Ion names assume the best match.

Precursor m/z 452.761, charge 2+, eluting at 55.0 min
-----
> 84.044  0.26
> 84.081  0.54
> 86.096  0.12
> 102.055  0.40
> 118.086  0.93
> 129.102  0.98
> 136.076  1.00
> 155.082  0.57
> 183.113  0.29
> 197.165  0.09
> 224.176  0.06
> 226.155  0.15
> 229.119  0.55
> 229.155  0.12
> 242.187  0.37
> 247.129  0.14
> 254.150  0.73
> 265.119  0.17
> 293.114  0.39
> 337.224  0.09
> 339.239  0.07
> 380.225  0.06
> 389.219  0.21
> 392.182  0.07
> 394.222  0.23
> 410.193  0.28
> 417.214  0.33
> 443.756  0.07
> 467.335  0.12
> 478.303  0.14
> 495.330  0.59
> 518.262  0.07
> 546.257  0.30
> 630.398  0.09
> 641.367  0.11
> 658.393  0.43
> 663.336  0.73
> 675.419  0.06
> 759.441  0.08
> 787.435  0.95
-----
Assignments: 118.086 is y1, 247.129 is y2, 410.193 is y3, 663.336 is y6, 242.187 is b2, 339.239 is b3, 495.330 is b5, 658.393 is b6, 787.435 is b7, 394.222 is b7++, 229.119 is y2-H2O, 392.182 is y3-H2O, 224.176 is b2-H2O, 478.303 is b5-NH3, 641.367 is b6-NH3, 467.335 is a5, 630.398 is a6, 759.441 is a7, 443.756 is prec-H2O++, 155.082 is PG internal, 254.150 is PGV internal, 265.119 is YE-CO internal, 293.114 is YE internal, 417.214 is PGVY internal, 546.257 is PGVYE internal, 84.044 is Imm-E-H2O, 84.081 is Imm-K-NH3, 86.096 is Imm-L/I, 102.055 is Imm-E, 136.076 is Imm-Y
Top candidate: KLPGVYEV 99%
Modifications: none | Chemical formula: C43H69N9O12 | Source protein: Intermembrane lipid transfer protein VPS13B (VPS13B, Q7Z7G8) | Location: 2317-2324 | Protein's organism: Homo sapiens | Neutral mass: 903.507 Da

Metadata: The biological source of the sample is Homo sapiens. Conditions of this sample: run type: fraction series; strain: SK-N-MC expressing HLA-A*02:01; material: cells; health: Ewing sarcoma; treatment: interferon gamma; dose: 100 IU/mL; time: 24 h; extract: HLA class I peptides (bb7.2 immunoprecipitation); fraction: 9. The experiment did not involve protease digestion of the sample. Peptides were fragmented with HCD and the spectra were recorded on Orbitrap Fusion.